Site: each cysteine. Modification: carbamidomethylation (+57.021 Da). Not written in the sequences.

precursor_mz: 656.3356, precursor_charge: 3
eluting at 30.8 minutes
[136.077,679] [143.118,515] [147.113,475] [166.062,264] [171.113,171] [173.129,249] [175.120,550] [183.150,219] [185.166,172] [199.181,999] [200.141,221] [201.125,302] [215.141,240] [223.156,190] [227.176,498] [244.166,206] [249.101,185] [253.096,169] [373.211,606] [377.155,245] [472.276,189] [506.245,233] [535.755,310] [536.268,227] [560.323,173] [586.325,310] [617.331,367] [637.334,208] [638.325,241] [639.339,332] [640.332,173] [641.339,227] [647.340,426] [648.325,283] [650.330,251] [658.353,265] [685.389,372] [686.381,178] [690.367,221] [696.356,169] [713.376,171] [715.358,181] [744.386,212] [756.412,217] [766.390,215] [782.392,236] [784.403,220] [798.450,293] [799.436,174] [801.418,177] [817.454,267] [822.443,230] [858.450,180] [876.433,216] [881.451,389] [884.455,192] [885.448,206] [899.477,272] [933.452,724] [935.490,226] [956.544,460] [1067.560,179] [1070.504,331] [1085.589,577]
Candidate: [Formyl]-HSASLIFLHGSGDSGQGLR
Est. probability: 0.70
Runners-up: n/a
Precursor neutral mass: 1965.985 Da
Fragment annotation: {"b1": 166.062, "y1": 175.120, "b2": 253.096, "b5-H2O": 506.245, "y11^2+": 535.755, "b6": 637.334, "prec-H2O^3+": 650.330, "y14-H2O^2+": 713.376, "a7": 756.412, "b7-H2O": 766.390, "b7": 784.403, "y16^2+": 822.443, "y10": 933.452, "y11": 1070.504}

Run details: Taxon: Homo sapiens. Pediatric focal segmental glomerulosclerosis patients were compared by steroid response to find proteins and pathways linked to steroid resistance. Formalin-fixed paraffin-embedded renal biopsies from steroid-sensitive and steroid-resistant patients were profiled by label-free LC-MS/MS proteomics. The sample: material: kidney biopsy, formalin-fixed paraffin-embedded; clinical group: focal segmental glomerulosclerosis (children). Proteolysis: trypsin. Mass spectrometer: Q Exactive HF. Fragmentation method: HCD.